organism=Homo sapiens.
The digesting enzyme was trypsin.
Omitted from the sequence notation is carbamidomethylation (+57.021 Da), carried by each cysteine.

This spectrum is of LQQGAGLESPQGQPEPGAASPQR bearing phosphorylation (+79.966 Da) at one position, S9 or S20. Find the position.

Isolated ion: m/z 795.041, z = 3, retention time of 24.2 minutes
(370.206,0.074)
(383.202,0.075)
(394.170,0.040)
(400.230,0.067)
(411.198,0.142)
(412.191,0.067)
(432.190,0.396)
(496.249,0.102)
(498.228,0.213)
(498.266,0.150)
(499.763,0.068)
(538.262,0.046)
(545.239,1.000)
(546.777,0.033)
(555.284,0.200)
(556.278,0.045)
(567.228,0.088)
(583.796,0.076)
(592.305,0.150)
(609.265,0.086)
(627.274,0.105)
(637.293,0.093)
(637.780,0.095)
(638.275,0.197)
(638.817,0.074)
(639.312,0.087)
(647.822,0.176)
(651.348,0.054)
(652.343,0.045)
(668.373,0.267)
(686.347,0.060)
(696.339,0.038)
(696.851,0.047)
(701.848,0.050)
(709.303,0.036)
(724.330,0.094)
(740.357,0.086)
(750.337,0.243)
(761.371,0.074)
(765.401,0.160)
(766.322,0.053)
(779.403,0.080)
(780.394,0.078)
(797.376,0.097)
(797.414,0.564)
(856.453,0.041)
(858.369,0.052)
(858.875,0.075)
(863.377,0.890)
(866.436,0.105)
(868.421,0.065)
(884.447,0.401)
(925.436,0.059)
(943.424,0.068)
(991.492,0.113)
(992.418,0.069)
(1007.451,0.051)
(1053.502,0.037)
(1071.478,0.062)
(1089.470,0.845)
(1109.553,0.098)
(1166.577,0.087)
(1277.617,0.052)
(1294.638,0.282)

The location is S20: LQQGAGLESPQGQPEPGAAS[Phospho]PQR. The ion evidence from y10^2 at 545.239, y8 at 863.377 and y10 at 1089.470 matches a modified S20 and not a modification on S9.

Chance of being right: 0.99
Interpreted peaks:
370.206  b3
383.202  y3-NH3
400.230  y3
411.198  int. PQGQ
432.190  y8^2
496.249  y10-H3PO4^2
498.266  b5
538.262  b6-NH3
545.239  y10^2
555.284  b6
567.228  y4
609.265  y11^2
637.293  int. PQGQPE
637.780  y12^2
651.348  b7-NH3
668.373  b7
709.303  y6
750.337  y14^2
765.401  y8-H3PO4
766.322  y7
779.403  b8-H2O
780.394  b8-NH3
797.414  b8
856.453  a9
858.369  y16^2
858.875  y16^2 13C
863.377  y8
866.436  b9-H2O
884.447  b9
943.424  y18^2
991.492  y10-H3PO4
992.418  y9
1007.451  y20^2
1071.478  y21^2
1089.470  y10
1109.553  b11
1166.577  b12
1277.617  b13-NH3
1294.638  b13